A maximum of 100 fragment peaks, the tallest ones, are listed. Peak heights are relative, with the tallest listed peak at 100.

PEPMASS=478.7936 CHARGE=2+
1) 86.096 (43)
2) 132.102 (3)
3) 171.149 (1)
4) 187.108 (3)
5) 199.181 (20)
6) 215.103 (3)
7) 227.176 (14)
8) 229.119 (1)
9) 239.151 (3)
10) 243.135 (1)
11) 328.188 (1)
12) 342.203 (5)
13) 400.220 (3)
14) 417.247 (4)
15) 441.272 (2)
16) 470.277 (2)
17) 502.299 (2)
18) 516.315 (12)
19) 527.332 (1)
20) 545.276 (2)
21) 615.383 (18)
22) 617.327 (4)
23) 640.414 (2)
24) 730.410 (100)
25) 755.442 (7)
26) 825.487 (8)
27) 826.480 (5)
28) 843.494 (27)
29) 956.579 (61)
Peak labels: 132.10 y1; 417.25 y3; 516.32 y4; 615.38 y5; 730.41 y6; 843.49 y7; 227.18 b2; 342.20 b3; 441.27 b4; 825.49 b7; 243.14 y2-H2O; 400.22 y3-NH3; 199.18 a2; 470.28 precursor-NH3 2+; 956.58 precursor; 187.11 internal-DV-CO; 215.10 internal-DV; 229.12 internal-LD; 328.19 internal-LDV; 86.10 L/I immonium
Match: ILDVVREL
Confidence: 99%
Lower-ranked matches: none
Modified residues: none | Monoisotopic mass: 955.5702 Da | Mass error: +2.5 ppm | Explained intensity: 93% | Backbone bonds with an ion: 6 of 7 | Measured neutral mass: 955.573 Da
Probably mixed in: RILGSLDAL (2+), giving 527.33 b5; 640.41 b6; 755.44 b7; 826.48 b8

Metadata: The sample was prepared from Homo sapiens. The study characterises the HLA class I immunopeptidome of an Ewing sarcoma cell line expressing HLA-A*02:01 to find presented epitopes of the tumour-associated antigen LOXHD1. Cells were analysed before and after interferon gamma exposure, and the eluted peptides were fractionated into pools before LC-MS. Experimental condition: run type: fraction series; strain: SK-N-MC expressing HLA-A*02:01; material: cells; health: Ewing sarcoma; treatment: untreated; extract: HLA class I peptides (bb7.2 immunoprecipitation); fraction: 6. The peptides under study were measured in the absence of a protease digestion step. Instrument: Orbitrap Fusion.